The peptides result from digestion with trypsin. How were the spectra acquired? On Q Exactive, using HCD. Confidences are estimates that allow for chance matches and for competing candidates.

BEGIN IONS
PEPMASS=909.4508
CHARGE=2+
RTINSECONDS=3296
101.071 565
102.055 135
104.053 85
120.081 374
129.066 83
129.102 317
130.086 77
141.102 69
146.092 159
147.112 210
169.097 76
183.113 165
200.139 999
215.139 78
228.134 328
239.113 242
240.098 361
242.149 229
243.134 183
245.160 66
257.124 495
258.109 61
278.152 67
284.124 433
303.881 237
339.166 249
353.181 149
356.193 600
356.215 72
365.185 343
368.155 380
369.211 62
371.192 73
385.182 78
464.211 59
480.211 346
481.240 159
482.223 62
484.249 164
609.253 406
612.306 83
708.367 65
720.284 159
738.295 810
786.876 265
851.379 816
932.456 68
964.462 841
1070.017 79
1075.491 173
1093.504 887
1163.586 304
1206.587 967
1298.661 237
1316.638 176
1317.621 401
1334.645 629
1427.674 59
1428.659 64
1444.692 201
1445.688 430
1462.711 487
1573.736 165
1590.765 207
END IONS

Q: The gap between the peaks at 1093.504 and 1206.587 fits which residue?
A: Here the gap is 113.083, a match for leucine or isoleucine (L/I) with its residue mass of 113.084.

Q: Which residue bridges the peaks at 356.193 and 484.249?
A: Difference 128.056, in line with glutamine (Q) (residue mass 128.059).

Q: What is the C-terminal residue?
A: Lysine (K).

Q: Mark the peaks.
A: 147.112 -> y1 +K | 278.152 -> y2 +M | 365.185 -> y3 +S | 480.211 -> y4 +D | 609.253 -> y5 +E | 738.295 -> y6 +E | 851.379 -> y7 +L | 964.462 -> y8 +L | 1093.504 -> y9 +E | 1206.587 -> y10 +L | 1334.645 -> y11 +Q | 1462.711 -> y12 +Q | 1590.765 -> y13 +Q | 228.134 -> b2 +NL | 356.193 -> b3 +Q | 484.249 -> b4 +Q | 612.306 -> b5 +Q | 129.102 -> y1-18 | 130.086 -> y1-17 | 720.284 -> y6-18 | 1075.491 -> y9-18 | 1316.638 -> y11-18 | 1317.621 -> y11-17 | 1444.692 -> y12-18 | 1445.688 -> y12-17 | 1573.736 -> y13-17 | 786.876 -> y13-18^2+ | 339.166 -> b3-17 | 708.367 -> b6-17 | 200.139 -> a2 | 215.139 -> internal LE-28 | 242.149 -> internal LQ | 243.134 -> internal LE | 257.124 -> internal QQ | 353.181 -> internal QLE-18 | 356.215 -> internal LEL | 371.192 -> internal QLE | 385.182 -> internal QQQ | 101.071 -> Q immonium | 102.055 -> E immonium | 104.053 -> M immonium

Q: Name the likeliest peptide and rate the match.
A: NLQQQLELLEEDSMK (prob. 99%)

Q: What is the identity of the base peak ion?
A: m/z 200.139 is due to a2, that is, the first 2 residues (NL), charge 1+, minus CO.